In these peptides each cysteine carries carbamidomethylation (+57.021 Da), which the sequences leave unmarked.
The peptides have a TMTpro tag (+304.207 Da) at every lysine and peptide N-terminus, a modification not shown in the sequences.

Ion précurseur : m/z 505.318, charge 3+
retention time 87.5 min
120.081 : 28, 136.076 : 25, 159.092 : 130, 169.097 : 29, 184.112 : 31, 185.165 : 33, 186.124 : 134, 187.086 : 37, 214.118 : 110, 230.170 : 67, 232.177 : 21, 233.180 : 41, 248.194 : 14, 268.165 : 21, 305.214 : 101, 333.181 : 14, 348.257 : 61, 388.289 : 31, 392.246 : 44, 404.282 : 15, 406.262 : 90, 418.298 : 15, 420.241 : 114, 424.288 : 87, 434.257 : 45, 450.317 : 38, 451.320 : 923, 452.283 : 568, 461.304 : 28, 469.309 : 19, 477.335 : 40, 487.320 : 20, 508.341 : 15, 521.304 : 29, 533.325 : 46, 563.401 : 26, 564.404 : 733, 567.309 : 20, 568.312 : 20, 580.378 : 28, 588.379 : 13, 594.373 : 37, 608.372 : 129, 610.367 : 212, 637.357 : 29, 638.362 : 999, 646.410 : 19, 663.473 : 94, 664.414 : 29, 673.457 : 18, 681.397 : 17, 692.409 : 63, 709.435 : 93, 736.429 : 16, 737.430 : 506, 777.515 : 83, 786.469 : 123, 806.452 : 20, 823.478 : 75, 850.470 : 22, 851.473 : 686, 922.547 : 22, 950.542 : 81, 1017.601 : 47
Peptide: FWVNVIK
How sure: confident, 99%
Competing matches: none close
Calculated mass: 1512.9314 Da
Matched intensity: 77%
Bonds covered: 6 of 6
What each peak is: 451.320 -> y1, 564.404 -> y2, 663.473 -> y3, 777.515 -> y4, 452.283 -> b1, 638.362 -> b2, 737.430 -> b3, 851.473 -> b4, 950.542 -> b5, 424.288 -> a1, 610.367 -> a2, 709.435 -> a3, 823.478 -> a4, 922.547 -> a5, 186.124 -> internal VN-CO, 214.118 -> internal VN, 120.081 -> F immonium, 159.092 -> W immonium, 305.214 -> whole tag

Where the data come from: Source species: Rattus norvegicus. Sample conditions: material: hippocampus; time: aged (70 weeks old at start); tmt mix: ethanol gavage and water gavage rats; fraction: 4. Peptides were generated by digestion with trypsin. Source instrument: Q Exactive HF.